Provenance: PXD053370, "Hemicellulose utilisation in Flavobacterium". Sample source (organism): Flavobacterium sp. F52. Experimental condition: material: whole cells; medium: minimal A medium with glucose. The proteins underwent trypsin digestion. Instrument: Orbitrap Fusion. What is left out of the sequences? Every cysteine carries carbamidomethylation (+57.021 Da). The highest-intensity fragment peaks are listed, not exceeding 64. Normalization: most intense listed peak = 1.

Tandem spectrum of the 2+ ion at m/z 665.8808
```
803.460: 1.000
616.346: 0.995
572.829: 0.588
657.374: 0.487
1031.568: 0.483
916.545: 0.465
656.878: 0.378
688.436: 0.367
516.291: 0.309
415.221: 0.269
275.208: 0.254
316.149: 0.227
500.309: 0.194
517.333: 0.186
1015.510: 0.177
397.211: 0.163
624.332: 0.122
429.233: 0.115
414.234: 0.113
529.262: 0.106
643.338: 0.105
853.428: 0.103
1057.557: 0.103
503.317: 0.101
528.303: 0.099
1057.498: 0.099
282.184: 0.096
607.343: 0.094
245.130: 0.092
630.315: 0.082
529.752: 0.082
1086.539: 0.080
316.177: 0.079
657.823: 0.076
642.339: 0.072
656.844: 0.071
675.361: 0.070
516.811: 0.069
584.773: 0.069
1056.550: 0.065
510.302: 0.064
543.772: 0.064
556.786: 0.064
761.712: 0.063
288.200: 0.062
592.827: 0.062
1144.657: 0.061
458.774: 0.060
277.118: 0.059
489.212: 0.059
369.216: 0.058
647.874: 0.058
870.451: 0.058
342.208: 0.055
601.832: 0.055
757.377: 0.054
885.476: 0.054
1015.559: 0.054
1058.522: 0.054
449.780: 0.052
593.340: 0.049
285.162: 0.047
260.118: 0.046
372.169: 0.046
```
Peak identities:
- 275.208: y2
- 282.184: b3-H2O
- 316.149: internal SLD
- 397.211: b4-H2O
- 414.234: internal LDGK
- 415.221: b4
- 429.233: internal SLDL
- 458.774: y8++
- 500.309: a5
- 503.317: y4
- 516.291: y9++
- 528.303: b5
- 572.829: y10++
- 592.827: b11++
- 607.343: y11-H2O++
- 616.346: y11++
- 643.338: b6
- 656.878: p-H2O++
- 657.374: p-NH3++
- 688.436: y6
- 803.460: y7
- 916.545: y8
- 1031.568: y9
- 1056.550: b10
- 1144.657: y10
Rank 1: VSLDLDGKLDKK
Reliability: firm, 99%
Calculated monoisotopic mass: 1329.7504 Da; Intensity explained: 71%; Cleavages seen: 9 of 11; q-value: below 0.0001